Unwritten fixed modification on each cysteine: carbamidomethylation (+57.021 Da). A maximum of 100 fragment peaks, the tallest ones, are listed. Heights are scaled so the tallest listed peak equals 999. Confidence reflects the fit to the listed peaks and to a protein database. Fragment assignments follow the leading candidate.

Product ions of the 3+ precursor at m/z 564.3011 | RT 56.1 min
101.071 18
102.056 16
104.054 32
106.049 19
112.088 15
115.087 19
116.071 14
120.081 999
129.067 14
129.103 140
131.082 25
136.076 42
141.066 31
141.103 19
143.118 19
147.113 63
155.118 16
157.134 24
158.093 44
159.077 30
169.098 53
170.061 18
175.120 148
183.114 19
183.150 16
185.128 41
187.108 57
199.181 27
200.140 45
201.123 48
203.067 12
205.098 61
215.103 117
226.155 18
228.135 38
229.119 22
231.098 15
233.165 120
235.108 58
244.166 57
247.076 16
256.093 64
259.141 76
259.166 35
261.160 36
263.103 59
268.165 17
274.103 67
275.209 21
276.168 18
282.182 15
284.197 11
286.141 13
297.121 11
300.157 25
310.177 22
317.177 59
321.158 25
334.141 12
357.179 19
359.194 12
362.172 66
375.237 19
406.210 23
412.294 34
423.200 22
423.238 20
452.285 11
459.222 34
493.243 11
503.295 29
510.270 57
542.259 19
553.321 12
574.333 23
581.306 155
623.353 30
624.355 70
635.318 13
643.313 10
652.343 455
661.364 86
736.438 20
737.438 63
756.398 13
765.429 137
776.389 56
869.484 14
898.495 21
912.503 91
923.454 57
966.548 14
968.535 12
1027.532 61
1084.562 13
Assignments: 175.120 is y1 +R | 375.237 is y3 +TV | 503.295 is y4 +Q | 574.333 is y5 +A | 661.364 is y6 +S | 776.389 is y7 +D | 923.454 is y8 +F | 228.135 is b2 +NL | 357.179 is b3 +E | 542.259 is b5 +QG | 158.093 is y1-NH3 | 200.140 is a2 | 256.093 is internal DSA-H2O | 274.103 is internal DSA | 284.197 is internal GII | 101.071 is imm. Q | 102.056 is imm. E | 112.088 is imm. R-NH3 | 120.081 is imm. F
Suggested sequence: NLEQGIIFDSAQTVR - confident
Molecular formula: C73H119N21O25
Theoretical neutral mass: 1689.8686 Da
Mass error: +7.6 ppm
Bonds covered: 10 of 14
Measured neutral mass: 1689.881 Da
Order not fixed by the main ion series: N1-L2, Q4-G5, T13-V14
Probably mixed in: VDFIAASFTR, charge 2, m/z 563.80; its peaks: 215.103 is b2 | 276.168 is y2 | 362.172 is b3 | 423.238 is y3 | 510.270 is y4 | 581.306 is y5 | 652.343 is y6 | 765.429 is y7 | 912.503 is y8

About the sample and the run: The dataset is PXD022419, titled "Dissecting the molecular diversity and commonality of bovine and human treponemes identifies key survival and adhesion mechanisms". Protease for the digest: trypsin. Which instrument? Q Exactive.